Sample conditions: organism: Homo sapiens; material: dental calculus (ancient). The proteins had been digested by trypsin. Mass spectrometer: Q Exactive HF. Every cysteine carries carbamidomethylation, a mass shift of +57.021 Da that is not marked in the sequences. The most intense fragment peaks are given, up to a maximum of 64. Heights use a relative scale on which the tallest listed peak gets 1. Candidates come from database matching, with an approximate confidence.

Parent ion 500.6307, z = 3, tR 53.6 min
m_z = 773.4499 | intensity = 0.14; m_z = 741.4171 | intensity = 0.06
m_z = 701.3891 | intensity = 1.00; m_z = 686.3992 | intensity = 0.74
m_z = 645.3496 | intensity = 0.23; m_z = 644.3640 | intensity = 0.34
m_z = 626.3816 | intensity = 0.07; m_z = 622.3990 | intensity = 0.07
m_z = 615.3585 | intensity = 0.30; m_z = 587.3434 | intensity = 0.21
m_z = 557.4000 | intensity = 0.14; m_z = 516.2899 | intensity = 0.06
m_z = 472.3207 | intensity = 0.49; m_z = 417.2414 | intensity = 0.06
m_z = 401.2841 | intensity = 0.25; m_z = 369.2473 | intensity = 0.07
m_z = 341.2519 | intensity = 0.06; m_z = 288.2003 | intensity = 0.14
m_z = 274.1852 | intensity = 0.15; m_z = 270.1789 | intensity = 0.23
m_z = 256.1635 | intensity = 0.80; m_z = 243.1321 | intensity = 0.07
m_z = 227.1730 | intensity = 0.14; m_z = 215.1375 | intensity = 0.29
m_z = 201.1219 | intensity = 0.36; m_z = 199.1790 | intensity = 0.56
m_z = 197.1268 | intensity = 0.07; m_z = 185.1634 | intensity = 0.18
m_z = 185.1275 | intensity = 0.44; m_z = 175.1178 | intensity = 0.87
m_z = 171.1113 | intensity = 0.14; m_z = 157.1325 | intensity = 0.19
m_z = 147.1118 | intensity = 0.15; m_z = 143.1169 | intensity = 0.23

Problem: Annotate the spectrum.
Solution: 175.1178 y(1) +R | 288.2003 y(2) +L | 401.2841 y(3) +L | 472.3207 y(4) +A | 587.3434 y(5) +N(deam) | 644.3640 y(6) +G | 701.3891 y(7) +G | 516.2899 b(4) | 615.3585 b(5) +V | 686.3992 b(6) +A | 622.3990 b(6)-64 | 143.1169 int VA-28 | 157.1325 int AL-28 | 171.1113 int VA | 185.1275 int AL | 199.1790 int LL-28 | 227.1730 int LL | 270.1789 int VVA

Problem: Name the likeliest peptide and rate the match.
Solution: M(ox)RIVVALGGN(deam)ALLR 99%

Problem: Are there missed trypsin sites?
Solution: 1 left uncut: after R2.

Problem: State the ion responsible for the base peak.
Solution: That's y(7) at m/z 701.3891, in other words the last 7 residues (GGNALLR), charge 1+.

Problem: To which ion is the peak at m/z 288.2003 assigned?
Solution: The peak at m/z 288.2003 belongs to y(2), i.e. the last 2 residues (LR), charge 1+.